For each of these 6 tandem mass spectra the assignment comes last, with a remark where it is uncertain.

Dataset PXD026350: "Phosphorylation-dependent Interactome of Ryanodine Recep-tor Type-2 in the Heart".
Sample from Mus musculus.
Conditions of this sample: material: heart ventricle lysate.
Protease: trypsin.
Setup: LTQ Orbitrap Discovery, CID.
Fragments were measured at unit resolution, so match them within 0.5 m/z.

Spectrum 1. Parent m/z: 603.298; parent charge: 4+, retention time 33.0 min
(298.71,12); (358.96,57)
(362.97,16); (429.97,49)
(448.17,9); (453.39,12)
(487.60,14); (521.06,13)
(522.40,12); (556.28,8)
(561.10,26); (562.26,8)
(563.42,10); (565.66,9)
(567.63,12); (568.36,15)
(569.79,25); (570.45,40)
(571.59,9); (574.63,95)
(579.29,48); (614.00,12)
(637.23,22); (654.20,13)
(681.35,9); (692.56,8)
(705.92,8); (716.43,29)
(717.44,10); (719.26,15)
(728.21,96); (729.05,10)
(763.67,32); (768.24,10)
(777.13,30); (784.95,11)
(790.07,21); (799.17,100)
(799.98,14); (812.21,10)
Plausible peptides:
  TRRIS[+79.9663]QTSQVSIDAAHGYSPR, fair, 80%
  TRRISQTS[+79.9663]QVSIDAAHGYSPR, speculative, 10%
Source protein: Ryanodine receptor 2 (Ryr2, E9Q401) | Taxon: Mus musculus
Peaks accounted for under the best match: b5-98(2+) at 298.71; y6(2+) or y3 at 358.96; b6-98(2+) or y10(3+) at 362.97; y8(2+) at 429.97; b9-98(2+) at 521.06; y4 at 522.40; b9(2+) at 569.79; b11-98(2+) at 614.00; y12(2+) at 637.23; y6 at 716.43; y6 M+1 at 717.44; b12(2+) at 719.26; b13-98(2+) at 728.21; b14-98(2+) at 763.67; b13(2+) at 777.13; b15-98(2+) at 799.17

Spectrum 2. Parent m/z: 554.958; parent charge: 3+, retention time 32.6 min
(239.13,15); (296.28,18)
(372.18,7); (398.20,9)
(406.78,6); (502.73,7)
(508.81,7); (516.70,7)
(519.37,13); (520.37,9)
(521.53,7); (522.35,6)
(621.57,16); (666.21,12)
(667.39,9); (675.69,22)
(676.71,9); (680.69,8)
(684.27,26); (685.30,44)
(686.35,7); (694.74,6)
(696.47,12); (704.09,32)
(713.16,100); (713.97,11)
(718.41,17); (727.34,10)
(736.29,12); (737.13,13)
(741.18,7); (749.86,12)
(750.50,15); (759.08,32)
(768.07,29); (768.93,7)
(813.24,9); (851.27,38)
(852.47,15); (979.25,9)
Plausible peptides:
  THPE[+57.0215]TLDKFDKFK, tentative, 50%
  [+57.0215]-THPETLDKFDKFK, speculative, 15%
  other, speculative, 35%
Peaks accounted for under the best match: b2 at 239.13; y6(2+) at 406.78; b10(2+) at 621.57; y5-18 at 666.21; y5 at 684.27; b11(2+) at 685.30; y11(2+) at 713.16; b6 at 736.29; b12-18(2+) at 749.86; b12(2+) at 759.08; b7 at 851.27; b8 at 979.25

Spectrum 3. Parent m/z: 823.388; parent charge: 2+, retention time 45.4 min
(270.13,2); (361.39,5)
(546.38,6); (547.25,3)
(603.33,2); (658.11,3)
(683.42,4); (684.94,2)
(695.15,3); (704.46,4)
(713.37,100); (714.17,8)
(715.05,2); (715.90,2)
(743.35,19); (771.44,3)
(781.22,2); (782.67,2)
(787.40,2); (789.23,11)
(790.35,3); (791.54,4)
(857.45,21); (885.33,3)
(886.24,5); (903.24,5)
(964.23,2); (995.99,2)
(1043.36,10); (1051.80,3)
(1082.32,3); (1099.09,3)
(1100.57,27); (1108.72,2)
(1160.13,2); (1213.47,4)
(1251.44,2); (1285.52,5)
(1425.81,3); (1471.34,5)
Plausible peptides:
  GYPDIGWNPVE[+57.0215]GER, fair, 70%
  other, speculative, 30%
Peaks accounted for: b5 at 546.38; b6 at 603.33; y12-18(2+) at 704.46; y12(2+) at 713.37; y6 at 743.35; b7-18 at 771.44; b7 at 789.23; b7 M+1 at 790.35; y7 at 857.45; b8-18 at 885.33; b8-17 at 886.24; b8 at 903.24; y8 at 1043.36; y9 at 1100.57; y10 at 1213.47; b11 at 1285.52; y12 at 1425.81

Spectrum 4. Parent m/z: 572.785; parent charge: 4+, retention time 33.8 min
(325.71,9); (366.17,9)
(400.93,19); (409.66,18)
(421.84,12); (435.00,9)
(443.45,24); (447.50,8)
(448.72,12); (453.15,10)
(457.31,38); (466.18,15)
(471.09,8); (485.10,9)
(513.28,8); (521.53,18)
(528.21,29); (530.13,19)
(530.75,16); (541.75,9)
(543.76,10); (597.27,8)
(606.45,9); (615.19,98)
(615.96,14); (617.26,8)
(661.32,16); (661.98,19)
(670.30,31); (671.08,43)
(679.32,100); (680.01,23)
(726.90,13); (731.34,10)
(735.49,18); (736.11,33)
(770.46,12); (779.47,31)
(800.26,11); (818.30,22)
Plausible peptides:
  IRENM[+15.9949]ASLQSSPQ[+0.9840]HQELFR, tentative, 40%
  IRENM[+15.9949]ASLQSSPQHQ[+0.9840]ELFR, tentative, 40%
  other, speculative, 20%
Source protein: Very long-chain specific acyl-CoA dehydrogenase, mitochondrial (Acadvl, P50544) | Taxon: Mus musculus
Peaks accounted for under the best match: b6(2+) at 366.17; b7(2+) at 409.66; b4 at 513.28; b9(2+) at 530.13; y10(2+) at 615.19; b11(2+) at 617.26; y11(2+) at 679.32; b6 at 731.34; y12(2+) at 736.11; y13(2+) at 779.47; b7 at 818.30

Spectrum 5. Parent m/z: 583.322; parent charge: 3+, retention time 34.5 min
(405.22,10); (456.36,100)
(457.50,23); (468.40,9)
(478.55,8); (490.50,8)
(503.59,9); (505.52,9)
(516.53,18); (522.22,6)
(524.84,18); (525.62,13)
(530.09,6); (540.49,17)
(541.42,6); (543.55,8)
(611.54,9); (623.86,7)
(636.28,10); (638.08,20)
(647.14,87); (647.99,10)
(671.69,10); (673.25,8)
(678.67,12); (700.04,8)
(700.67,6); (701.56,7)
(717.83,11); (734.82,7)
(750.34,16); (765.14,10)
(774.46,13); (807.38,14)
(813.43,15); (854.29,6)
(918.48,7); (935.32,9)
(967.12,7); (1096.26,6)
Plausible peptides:
  SNIH[+57.0215]LQGKLEDPAIR, speculative, 20%
  [+57.0215]-SNIHLQGKLEDPAIR, speculative, 15%
  other, fair, 65%
Peaks accounted for under the best match: y4 at 456.36; y4 M+1 at 457.50; b8(2+) at 468.40; y13(3+) or b9-17(2+) at 516.53; b9(2+) at 524.84; y11-18(2+) at 611.54; b11(2+) at 647.14; y12(2+) at 717.83; b6 at 750.34; y13-18(2+) at 765.14; b7 at 807.38; y7 at 813.43; b8-17 at 918.48

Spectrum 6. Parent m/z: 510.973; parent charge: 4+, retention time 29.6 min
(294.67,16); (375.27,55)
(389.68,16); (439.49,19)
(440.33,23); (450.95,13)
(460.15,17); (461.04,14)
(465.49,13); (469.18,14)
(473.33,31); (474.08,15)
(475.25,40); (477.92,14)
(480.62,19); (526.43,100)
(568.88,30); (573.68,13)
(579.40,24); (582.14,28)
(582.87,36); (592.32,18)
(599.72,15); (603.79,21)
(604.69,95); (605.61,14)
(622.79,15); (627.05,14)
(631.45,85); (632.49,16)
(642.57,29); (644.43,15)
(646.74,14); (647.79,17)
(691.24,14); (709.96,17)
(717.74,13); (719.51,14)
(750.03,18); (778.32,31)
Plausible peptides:
  [+57.0215]-SHSHEDEDGIVSSEYHR, speculative, 30%
  SHSH[+57.0215]EDEDGIVSSEYHR, speculative, 15%
  SH[+57.0215]SHEDEDGIVSSEYHR, speculative, 15%
  other, tentative, 40%
Peaks accounted for under the best match: b7(2+) at 440.33; y3 at 475.25; b9(2+) at 526.43; b10(2+) at 582.87; y5 at 691.24; b13(2+) at 719.51; y6 at 778.32